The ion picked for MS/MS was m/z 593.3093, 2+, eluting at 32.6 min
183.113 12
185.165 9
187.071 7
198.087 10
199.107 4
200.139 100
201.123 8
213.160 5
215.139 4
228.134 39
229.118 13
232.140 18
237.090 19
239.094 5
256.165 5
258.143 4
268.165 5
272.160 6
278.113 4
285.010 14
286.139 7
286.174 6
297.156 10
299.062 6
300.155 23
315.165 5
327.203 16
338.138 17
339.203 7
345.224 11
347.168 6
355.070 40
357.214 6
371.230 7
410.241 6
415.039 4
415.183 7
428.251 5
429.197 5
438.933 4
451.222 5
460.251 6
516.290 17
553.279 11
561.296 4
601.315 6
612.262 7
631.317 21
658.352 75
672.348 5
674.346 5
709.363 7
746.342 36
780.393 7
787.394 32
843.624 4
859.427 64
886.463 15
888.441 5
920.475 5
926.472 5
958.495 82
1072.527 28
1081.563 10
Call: IGEVEPTIDGR (high)
Mods: none | Error: +0.3 ppm | Share of listed intensity explained: 24% | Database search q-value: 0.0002 | Organism: Chlorobaculum tepidum | Order not fixed by the main ion series: G2-E3, G10-R11
Ions assigned: 232.140 (y2), 272.160 (a3), 286.139 (internal GEV), 300.155 (b3), 347.168 (y3), 415.183 (internal GEVE), 460.251 (y4), 561.296 (y5), 658.352 (y6), 787.394 (y7), 886.463 (y8), 1072.527 (y10)

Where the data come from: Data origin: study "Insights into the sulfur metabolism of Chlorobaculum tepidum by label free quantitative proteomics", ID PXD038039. The sample was sourced from Chlorobaculum tepidum TLS. The sample: material: extracellular sulfur globules; time: 20 hours post incubation. Proteolytic enzyme: trypsin. Spectra were acquired by HCD fragmentation.